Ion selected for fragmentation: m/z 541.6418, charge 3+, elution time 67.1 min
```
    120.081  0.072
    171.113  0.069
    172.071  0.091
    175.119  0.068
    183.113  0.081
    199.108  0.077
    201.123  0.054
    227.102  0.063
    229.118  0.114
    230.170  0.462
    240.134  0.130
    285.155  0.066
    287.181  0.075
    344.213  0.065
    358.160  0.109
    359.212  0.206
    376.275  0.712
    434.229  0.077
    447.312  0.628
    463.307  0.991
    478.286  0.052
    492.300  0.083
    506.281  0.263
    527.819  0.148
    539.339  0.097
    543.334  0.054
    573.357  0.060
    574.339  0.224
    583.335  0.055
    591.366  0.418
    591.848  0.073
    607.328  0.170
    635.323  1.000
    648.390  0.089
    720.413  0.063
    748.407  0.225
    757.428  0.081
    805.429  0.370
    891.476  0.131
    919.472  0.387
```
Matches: {"[TMT6plex]-EFEIGNLQSK[TMT6plex]": 0.99}
Molecular formula: C67[13C]8H121N15[15N]2O22
Monoisotopic mass: 1621.9081 Da
Matched intensity: 75%
Backbone bonds with an ion: 9 of 9
Measured neutral mass: 1621.904 Da
Labelled peaks:
635.32	b3
463.31	y2
376.28	y1
230.17	whole tag
591.37	y3
919.47	b6
805.43	b5
506.28	b2
748.41	b4
574.34	y3-NH3
359.21	b1
607.33	a3
891.48	a6
172.07	internal-GN
287.18	y3-H2O++
120.08	Imm-F
171.11	internal-IG
285.16	internal-IGN
344.21	y4-NH3++
720.41	a4
573.36	y3-H2O
478.29	a2

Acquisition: The sample derives from Equus caballus. The proteins underwent trypsin digestion. For these measurements the instrument was Q Exactive HF.